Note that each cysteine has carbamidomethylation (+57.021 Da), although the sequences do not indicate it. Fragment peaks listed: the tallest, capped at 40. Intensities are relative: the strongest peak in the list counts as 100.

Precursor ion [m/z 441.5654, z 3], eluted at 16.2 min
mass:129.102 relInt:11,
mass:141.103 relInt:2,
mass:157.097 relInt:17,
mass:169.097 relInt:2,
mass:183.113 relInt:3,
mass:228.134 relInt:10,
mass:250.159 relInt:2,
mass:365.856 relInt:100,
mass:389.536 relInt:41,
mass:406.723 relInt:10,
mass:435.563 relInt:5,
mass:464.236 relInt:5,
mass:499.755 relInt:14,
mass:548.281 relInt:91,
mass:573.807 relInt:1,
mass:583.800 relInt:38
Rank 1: GVAPADSPEAPRR, confident, 99%
Theoretical neutral mass: 1321.6739 Da | Bond coverage: 6 of 12 | Observed mass: 1321.674 Da | Residues whose order the peaks leave open: G1-V2, S7-E9, A10-R13
Identified fragments: a2 129.102, internal AP-CO 141.103, b2 157.097, internal AP 169.097, b3 228.134, y4 2+ 250.159, y10 3+ 365.856, y11 3+ 389.536, y7 2+ 406.723, prec-H2O 3+ 435.563, y8 2+ 464.236, y9 2+ 499.755, y10 2+ 548.281, y11 2+ 583.800

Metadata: Sample conditions: run type: standard. How were the ions fragmented? By HCD. Source: synthetic peptides.